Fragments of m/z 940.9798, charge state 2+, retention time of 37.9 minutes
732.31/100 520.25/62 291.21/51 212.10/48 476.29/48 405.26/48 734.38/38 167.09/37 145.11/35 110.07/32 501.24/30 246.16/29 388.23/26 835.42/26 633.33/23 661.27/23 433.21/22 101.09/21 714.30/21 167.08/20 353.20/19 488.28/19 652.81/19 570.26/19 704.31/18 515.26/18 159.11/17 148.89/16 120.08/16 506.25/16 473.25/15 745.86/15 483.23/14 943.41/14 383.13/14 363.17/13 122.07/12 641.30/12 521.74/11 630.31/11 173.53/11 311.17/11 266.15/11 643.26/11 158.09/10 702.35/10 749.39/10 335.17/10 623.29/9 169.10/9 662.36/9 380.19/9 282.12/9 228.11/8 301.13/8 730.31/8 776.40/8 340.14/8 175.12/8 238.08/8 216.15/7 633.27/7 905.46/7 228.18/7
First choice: [iTRAQ4plex]-AHYGGFTVQNE[Carbamidomethyl]ANK[iTRAQ4plex]
Probability correct: 90%
Other candidates: none in contention
Molecular formula: C77[13C]6H125N23[15N]2O25 | Calculated monoisotopic mass: 1879.9420 Da | Explained intensity: 27% | Order taken from the database: Y3-G5, F6-Q9
Assigned peaks: imm(H) = 110.07, imm(F) = 120.08, cleaved tag = 145.11, b1 = 216.15, y1 = 291.21, b2 = 353.20, internal-GGFT = 363.17, y2-NH3 = 388.23, y2 = 405.26, y3 = 476.29, a3 = 488.28, b5 = 630.31, y4 = 662.36, y5 = 776.40

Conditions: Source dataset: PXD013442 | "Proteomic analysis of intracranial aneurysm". Source species: Homo sapiens. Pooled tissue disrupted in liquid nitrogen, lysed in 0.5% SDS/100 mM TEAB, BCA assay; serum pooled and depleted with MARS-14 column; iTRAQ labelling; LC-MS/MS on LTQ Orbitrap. Recorded for this sample: material: brain vessel tissue; groups in itraq mix: control and three intracranial aneurysm subgroups (pooled). Protease used: trypsin. The fragmentation method was HCD, and the measurements were made on LTQ Orbitrap.